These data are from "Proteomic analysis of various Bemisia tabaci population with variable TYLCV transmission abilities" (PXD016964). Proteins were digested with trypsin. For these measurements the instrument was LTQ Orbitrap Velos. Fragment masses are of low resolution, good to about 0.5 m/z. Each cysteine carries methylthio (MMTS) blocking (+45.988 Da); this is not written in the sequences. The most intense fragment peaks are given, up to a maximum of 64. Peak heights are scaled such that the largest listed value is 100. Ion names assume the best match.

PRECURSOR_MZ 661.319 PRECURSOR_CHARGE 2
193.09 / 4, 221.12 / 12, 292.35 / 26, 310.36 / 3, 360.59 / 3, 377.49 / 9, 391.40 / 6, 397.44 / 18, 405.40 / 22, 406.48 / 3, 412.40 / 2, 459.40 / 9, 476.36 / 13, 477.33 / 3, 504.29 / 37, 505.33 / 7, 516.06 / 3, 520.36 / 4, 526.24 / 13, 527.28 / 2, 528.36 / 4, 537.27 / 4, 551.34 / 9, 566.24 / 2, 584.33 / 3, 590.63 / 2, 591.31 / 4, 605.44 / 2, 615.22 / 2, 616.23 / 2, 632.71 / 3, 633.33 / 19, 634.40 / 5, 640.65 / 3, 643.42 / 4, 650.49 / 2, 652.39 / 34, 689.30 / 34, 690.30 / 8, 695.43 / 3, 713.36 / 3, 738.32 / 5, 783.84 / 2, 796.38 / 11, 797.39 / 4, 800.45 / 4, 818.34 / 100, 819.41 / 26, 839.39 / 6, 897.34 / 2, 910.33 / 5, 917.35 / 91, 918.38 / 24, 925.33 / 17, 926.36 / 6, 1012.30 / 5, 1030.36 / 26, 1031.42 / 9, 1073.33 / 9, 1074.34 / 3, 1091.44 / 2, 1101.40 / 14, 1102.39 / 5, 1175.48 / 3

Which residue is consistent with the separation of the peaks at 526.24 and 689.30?
The residue mass of tyrosine (Y) is 163.06, which matches the gap of 163.06.

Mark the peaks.
a2 = 193.09, b2 = 221.12, y7²⁺ = 459.40, a5 = 476.36, b5 = 504.29, b5 iso1 = 505.33, y4 = 526.24, y4 iso1 = 527.28, y9²⁺ = 551.34, b6-H2O = 615.22, b6 = 633.33, b6 iso1 = 634.40, p-H2O²⁺ = 652.39, y5 = 689.30, y5 iso1 = 690.30, b7 = 796.38, b7 iso1 = 797.39, y6 = 818.34, y6 iso1 = 819.41, y7 = 917.35, y7 iso1 = 918.38, b8 = 925.33, b8 iso1 = 926.36, y8 = 1030.36, y8 iso1 = 1031.42, y9 = 1101.40, y9 iso1 = 1102.39, b10 = 1175.48

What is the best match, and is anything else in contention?
GYALVEYESYK, probability 0.99

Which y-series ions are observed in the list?
y4, y5, y6, y7, y8 and y9.

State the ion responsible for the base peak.
The peak at m/z 818.34 comes from y6, that is, the last 6 residues (EYESYK), charge 1+.